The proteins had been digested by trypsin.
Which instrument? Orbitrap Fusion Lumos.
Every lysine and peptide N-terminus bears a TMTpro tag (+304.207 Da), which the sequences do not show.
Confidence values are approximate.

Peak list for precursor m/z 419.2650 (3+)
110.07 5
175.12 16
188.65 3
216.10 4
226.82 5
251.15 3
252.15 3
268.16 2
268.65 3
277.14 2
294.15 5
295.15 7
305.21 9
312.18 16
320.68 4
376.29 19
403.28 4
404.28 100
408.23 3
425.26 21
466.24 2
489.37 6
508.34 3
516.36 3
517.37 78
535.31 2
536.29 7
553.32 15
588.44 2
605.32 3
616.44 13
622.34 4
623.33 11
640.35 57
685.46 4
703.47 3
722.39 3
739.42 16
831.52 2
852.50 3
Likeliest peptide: VIVSQLHR [0.99]
Mods: only the fixed ones
Mass error: -0.1 ppm
Share of listed intensity explained: 93%
Bond coverage: 7 of 7
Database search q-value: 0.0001
Precursor neutral mass: 1254.773 Da
Residues whose order the peaks leave open: none
Assigned peaks: b1 at 404.28, b2 at 517.37, y5 at 640.35, y3 at 425.26, a1 at 376.29, y1 at 175.12, y6 at 739.42, y2 at 312.18, y4 at 553.32, b3 at 616.44, y5-NH3 at 623.33, whole tag at 305.21, y4-NH3 at 536.29, y2-NH3 at 295.15, a2 at 489.37, immonium H at 110.07, int SQ at 216.10, y5++ at 320.68, b4-H2O at 685.46, y5-H2O at 622.34, b4 at 703.47, y7 at 852.50, y3-NH3 at 408.23, y6-NH3 at 722.39, y4-NH3++ at 268.65, int LH at 251.15, y4-H2O at 535.31, int SQLH at 466.24, a3 at 588.44, b5 at 831.52